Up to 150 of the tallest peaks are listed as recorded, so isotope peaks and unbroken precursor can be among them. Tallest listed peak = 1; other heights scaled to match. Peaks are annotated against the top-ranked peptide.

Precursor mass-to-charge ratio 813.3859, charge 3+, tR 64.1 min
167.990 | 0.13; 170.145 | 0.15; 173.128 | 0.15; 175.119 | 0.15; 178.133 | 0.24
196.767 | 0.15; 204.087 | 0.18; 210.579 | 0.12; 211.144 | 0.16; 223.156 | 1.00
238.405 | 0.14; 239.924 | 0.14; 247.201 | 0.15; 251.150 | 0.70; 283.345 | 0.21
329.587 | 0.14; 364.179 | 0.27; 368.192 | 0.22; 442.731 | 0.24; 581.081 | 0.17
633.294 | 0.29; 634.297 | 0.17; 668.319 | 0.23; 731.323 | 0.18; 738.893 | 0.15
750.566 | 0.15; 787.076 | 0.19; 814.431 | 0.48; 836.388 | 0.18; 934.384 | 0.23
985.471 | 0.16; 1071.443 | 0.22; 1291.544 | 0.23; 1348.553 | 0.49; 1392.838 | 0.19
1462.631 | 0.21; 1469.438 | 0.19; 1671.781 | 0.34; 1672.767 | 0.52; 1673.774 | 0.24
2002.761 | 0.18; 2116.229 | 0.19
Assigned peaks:
mz,ion
175.119,y1
211.144,int. PI
223.156,a2
251.150,b2
364.179,b3-H2O
633.294,y5
634.297,y5 M+1
668.319,b7
731.323,y13 2+
836.388,y15 2+
934.384,y8
985.471,y19 2+
1071.443,y9
1348.553,y12
1671.781,y15
ID: HIMSAAGVPIIGGYHGEDQSNER
Probability: 99%
Also possible: n/a
PTMs: none
Calculated monoisotopic mass: 2437.1445 Da
Intensity explained: 47%
Bonds covered: 10 of 22
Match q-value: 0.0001
Source protein: Methylcrotonoyl-CoA carboxylase subunit alpha, mitochondrial (mccc1, A0A8C4HP82)
Location: 162-184
Organism: Dicentrarchus labrax
Order taken from the database: H1-I2, M3-S4, A5-G7, P9-I10, G12-Y14, G16-D18, Q19-E22

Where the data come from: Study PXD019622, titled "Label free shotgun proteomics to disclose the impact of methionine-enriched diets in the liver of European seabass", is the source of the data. The sample derives from Dicentrarchus labrax. The sample: material: liver; time: 85 days of feeding. Cleaved with trypsin. The instrument in this experiment was Q Exactive.